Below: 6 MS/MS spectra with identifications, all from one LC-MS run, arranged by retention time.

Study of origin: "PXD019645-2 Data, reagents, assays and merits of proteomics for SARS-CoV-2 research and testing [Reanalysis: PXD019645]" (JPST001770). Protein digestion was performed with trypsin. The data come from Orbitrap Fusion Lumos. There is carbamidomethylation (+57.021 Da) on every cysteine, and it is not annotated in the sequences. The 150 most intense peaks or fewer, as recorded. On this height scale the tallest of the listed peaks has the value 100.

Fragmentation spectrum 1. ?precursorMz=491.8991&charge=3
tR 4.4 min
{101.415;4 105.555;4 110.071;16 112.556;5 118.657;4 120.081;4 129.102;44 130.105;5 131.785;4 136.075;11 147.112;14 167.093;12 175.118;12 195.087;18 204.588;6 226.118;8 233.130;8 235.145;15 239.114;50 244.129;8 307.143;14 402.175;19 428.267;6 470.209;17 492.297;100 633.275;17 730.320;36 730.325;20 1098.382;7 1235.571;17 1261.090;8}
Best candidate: THYVDKPYYCK
How sure: 99%
Calculated monoisotopic mass: 1472.6758 Da; Error: -0.2 ppm
Annotated peaks:
239.114 → b2
129.102 → y1-H2O
730.325 → y5
402.175 → b3
470.209 → y3
633.275 → y4
1235.571 → y9
110.071 → imm H
147.112 → y1
307.143 → y2
136.075 → imm Y
244.129 → DK internal
130.105 → y1-H2O iso1

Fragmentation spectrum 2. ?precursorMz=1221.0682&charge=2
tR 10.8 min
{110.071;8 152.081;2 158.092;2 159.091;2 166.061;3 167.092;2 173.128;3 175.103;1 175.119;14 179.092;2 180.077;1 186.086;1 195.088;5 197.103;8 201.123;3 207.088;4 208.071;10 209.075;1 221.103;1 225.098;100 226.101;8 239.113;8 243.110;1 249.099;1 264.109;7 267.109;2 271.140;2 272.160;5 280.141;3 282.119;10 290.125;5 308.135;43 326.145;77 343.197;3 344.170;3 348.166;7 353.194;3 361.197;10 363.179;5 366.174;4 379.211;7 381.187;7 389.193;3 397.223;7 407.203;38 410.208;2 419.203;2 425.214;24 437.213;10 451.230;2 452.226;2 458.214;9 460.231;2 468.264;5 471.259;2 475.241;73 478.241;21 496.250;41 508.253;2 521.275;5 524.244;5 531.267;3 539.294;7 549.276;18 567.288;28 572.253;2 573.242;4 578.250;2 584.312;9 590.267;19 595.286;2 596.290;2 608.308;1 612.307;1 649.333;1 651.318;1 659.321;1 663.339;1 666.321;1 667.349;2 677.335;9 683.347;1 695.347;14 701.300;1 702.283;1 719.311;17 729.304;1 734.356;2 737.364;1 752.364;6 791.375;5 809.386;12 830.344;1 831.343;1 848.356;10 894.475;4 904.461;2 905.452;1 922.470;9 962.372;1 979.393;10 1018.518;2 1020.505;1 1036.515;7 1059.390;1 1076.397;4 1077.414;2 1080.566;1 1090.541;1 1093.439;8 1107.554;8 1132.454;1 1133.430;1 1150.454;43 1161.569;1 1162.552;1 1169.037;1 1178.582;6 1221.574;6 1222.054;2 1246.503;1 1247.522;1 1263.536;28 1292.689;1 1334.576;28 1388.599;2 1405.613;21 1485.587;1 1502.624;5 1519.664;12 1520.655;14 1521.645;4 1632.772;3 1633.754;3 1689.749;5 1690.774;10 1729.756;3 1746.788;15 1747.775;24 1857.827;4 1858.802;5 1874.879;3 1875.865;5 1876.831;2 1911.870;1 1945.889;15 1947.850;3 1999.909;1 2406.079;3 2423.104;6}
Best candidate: SHTVAAQGGINAALGNMEEDNWR
How sure: 99%
Calculated monoisotopic mass: 2440.1190 Da; Error: +1.2 ppm
Annotated peaks:
225.098 → b2
326.145 → b3
475.241 → y3
1150.454 → y9
308.135 → b3-H2O
496.250 → b5
407.203 → b4-H2O
1334.576 → y11
567.288 → b6
1263.536 → y10
425.214 → b4
1405.613 → y12
478.241 → b5-H2O
590.267 → y4
549.276 → b6-H2O
719.311 → y5
1945.889 → y18
1746.788 → y16
695.347 → b7
1520.655 → y13 iso1
175.119 → y1
1519.664 → y13
809.386 → b9
979.393 → y7
361.197 → y2
848.356 → y6
677.335 → b7-H2O
922.470 → b10
458.214 → y3-NH3
1107.554 → b12
226.101 → b2 iso1
1093.439 → y8
110.071 → imm H
197.103 → a2
239.113 → HT internal
539.294 → a6
1036.515 → b11
1178.582 → b13
752.364 → b8
1502.624 → y13-NH3
272.160 → TVA internal
791.375 → b9-H2O
1689.749 → y15
894.475 → a10
207.088 → b2-H2O
573.242 → y4-NH3
1857.827 → y17-NH3
1076.397 → y8-NH3
201.123 → TV internal
344.170 → y2-NH3
1729.756 → y16-NH3
173.128 → TV-CO internal
343.197 → TVAA internal
667.349 → a7
904.461 → b10-H2O
1018.518 → b11-H2O
271.140 → AAQ internal
734.356 → b8-H2O
159.091 → imm W
572.253 → y4-H2O
158.092 → y1-NH3
1388.599 → y12-NH3
186.086 → QG internal
831.343 → y6-H2O iso1
830.344 → y6-H2O
1161.569 → b13-NH3
1246.503 → y10-NH3
243.110 → QGG internal
701.300 → y5-H2O
1133.430 → y9-NH3
702.283 → y5-NH3
1999.909 → y19-NH3
221.103 → HT-H2O internal
905.452 → b10-NH3
1132.454 → y9-H2O
962.372 → y7-NH3
1169.037 → y22-NH3^2

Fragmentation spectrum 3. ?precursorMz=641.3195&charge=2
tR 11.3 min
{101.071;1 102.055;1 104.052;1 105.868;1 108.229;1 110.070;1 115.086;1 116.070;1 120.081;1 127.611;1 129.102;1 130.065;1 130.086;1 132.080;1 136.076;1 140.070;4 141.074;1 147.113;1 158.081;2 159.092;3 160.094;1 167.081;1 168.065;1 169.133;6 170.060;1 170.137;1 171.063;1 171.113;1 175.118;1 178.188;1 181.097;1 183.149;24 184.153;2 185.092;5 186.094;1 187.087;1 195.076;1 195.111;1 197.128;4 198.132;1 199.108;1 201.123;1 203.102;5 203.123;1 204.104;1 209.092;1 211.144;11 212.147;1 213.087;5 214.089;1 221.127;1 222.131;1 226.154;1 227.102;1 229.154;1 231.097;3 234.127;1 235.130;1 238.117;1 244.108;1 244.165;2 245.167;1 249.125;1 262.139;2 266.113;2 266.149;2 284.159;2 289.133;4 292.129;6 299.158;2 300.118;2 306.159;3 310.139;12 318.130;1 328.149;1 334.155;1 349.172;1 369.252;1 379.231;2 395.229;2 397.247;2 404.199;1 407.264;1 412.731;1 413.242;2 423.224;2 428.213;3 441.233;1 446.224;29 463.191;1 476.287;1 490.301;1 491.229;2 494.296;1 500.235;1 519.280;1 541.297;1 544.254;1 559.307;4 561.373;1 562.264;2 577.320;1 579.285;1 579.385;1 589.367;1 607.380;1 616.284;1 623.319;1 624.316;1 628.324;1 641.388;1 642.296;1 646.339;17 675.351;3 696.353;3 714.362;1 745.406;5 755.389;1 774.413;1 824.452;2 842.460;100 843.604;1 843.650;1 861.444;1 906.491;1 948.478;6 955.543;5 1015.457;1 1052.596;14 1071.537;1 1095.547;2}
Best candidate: WFSSVLASCPK
How sure: 90%
Calculated monoisotopic mass: 1280.6223 Da; Error: +1.6 ppm
Annotated peaks:
948.478 → y9
306.159 → a2
159.092 → imm W
675.351 → y6
562.264 → y5
244.165 → y2
491.229 → y4
1095.547 → y10
861.444 → y8
404.199 → y3
334.155 → b2
147.113 → y1
129.102 → y1-H2O
774.413 → y7
120.081 → imm F
226.154 → y2-H2O
130.086 → y1-NH3
160.094 → imm W iso1
544.254 → y5-H2O
245.167 → y2 iso1

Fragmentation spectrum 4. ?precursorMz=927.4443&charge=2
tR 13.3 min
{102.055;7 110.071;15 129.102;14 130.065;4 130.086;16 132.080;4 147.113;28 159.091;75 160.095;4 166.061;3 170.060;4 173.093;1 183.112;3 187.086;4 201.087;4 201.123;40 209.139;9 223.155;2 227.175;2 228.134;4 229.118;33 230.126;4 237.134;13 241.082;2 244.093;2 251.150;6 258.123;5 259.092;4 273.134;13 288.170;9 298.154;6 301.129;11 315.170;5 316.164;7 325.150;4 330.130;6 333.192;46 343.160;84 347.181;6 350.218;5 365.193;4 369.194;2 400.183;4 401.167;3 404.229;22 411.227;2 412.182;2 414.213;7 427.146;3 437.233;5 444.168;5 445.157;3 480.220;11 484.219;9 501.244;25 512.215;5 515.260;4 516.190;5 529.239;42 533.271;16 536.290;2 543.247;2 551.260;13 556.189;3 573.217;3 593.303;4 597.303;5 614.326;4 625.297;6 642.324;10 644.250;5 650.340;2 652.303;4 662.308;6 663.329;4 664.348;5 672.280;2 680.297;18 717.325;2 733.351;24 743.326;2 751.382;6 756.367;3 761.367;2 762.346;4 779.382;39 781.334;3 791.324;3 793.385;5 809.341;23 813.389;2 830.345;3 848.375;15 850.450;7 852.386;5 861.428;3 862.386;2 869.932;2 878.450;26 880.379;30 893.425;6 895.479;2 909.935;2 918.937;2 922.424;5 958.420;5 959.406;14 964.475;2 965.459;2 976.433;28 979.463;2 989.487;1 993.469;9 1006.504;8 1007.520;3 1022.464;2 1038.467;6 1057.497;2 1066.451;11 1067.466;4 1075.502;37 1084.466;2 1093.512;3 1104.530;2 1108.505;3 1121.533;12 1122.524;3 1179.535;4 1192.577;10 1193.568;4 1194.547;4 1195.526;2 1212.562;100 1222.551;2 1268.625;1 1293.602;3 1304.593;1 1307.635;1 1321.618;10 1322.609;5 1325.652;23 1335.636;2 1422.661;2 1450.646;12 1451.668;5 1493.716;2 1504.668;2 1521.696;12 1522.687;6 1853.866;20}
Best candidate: DLNWIHVQDAEEAWK
How sure: 99%
Calculated monoisotopic mass: 1852.8744 Da; Error: -0.2 ppm
Annotated peaks:
1212.562 → y10
343.160 → b3
159.091 → imm W
333.192 → y2
529.239 → b4
201.123 → a2
779.382 → b6
1075.502 → y9
229.118 → b2
976.433 → y8
147.113 → y1
878.450 → b7
501.244 → a4
733.351 → y6
1325.652 → y11
404.229 → y3
1853.866 → parent
130.086 → y1-NH3
533.271 → y4
110.071 → imm H
848.375 → y7
959.406 → y8-NH3
129.102 → y1-H2O
273.134 → NW-CO internal
237.134 → HV internal
1121.533 → b9
1521.696 → b13
1450.646 → b12
480.220 → HVQD internal
301.129 → NW internal
642.324 → b5
1321.618 → b11
1192.577 → b10
209.139 → HV-CO internal
1006.504 → b8
414.213 → LNW internal
316.164 → y2-NH3
102.055 → imm E
850.450 → a7
662.308 → y5
251.150 → IH internal
330.130 → AEE internal
625.297 → b5-NH3
751.382 → a6
958.420 → y8-H2O
512.215 → b4-NH3
258.123 → AW internal
350.218 → IHV internal
663.329 → y11^2
201.087 → AE internal
325.150 → b3-H2O
259.092 → EE internal
228.134 → LN internal
365.193 → HVQ internal
614.326 → a5
230.126 → AW-CO internal
515.260 → y4-H2O
1194.547 → y10-H2O
160.095 → imm W iso1
652.303 → b11-H2O^2
445.157 → DAEE internal
756.367 → y12^2
401.167 → AEEA internal
861.428 → b7-NH3
223.155 → IH-CO internal
761.367 → b6-H2O
1195.526 → y10-NH3
1057.497 → y9-H2O
918.937 → parent-NH3^2
1504.668 → b13-NH3
241.082 → EE-H2O internal
717.325 → b12-NH3^2
813.389 → y13^2
244.093 → QD internal
1422.661 → a12
869.932 → y14^2
1493.716 → y12-H2O
1304.593 → b11-NH3
1307.635 → y11-H2O
173.093 → AE-CO internal
989.487 → b8-NH3

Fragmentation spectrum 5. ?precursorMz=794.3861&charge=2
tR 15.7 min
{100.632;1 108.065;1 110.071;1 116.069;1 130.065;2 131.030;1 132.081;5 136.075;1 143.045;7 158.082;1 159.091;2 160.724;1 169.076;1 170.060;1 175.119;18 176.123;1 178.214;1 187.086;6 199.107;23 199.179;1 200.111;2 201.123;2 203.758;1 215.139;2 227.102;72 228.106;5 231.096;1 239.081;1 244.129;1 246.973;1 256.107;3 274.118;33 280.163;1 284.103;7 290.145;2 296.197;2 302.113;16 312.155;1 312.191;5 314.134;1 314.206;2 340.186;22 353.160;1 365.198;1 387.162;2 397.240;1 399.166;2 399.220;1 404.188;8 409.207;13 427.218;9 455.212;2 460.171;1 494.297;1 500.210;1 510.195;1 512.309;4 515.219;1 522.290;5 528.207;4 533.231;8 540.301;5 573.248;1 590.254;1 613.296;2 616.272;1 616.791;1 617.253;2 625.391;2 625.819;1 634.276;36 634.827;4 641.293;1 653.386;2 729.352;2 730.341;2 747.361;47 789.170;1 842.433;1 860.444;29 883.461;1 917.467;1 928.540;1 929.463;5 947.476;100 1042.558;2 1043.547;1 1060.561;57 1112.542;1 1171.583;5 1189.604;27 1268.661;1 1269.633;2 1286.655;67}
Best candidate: DWPEISLLTENDR
How sure: 99%
Calculated monoisotopic mass: 1586.7577 Da; Error: -0.0 ppm
Annotated peaks:
947.476 → y8
227.102 → PE internal
1286.655 → y11
1060.561 → y9
747.361 → y6
634.276 → y5
274.118 → a2
860.444 → y7
1189.604 → y10
199.107 → PE-CO internal
340.186 → PEI internal
175.119 → y1
302.113 → b2
427.218 → PEIS internal
533.231 → y4
404.188 → y3
284.103 → b2-H2O
228.106 → PE internal iso1
1171.583 → y10-H2O
540.301 → PEISL internal
929.463 → y8-H2O
528.207 → b4
634.827 → y11-H2O^2
387.162 → y3-NH3
296.197 → ISL-H2O internal
159.091 → imm W
653.386 → PEISLL internal
314.206 → ISL internal
201.123 → IS internal
730.341 → y6-NH3
617.253 → y5-NH3
399.166 → b3
1042.558 → y9-H2O
200.111 → PE-CO internal iso1
215.139 → LT internal
290.145 → y2
613.296 → a5
729.352 → y6-H2O
1269.633 → y11-NH3
510.195 → b4-H2O
641.293 → b5
842.433 → y7-H2O
616.272 → y5-H2O
500.210 → a4
231.096 → TE internal
515.219 → y4-H2O
176.123 → y1 iso1

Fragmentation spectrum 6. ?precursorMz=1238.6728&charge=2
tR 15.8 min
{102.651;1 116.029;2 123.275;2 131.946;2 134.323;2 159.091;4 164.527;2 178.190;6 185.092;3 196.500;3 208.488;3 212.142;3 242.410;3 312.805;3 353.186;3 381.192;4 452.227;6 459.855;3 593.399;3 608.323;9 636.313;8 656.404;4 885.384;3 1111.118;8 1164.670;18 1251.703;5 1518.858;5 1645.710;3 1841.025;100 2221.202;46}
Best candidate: APSPPWPPQGPLSPGPGSLPLSIAR
How sure: 90%
Calculated monoisotopic mass: 2475.3274 Da; Error: +1.5 ppm
Annotated peaks:
1841.025 → y19
2221.202 → y22
1164.670 → y12
636.313 → b6
1111.118 → y22^2
1251.703 → y13
1518.858 → y16
159.091 → imm W
381.192 → PPW internal
656.404 → y6
185.092 → PS internal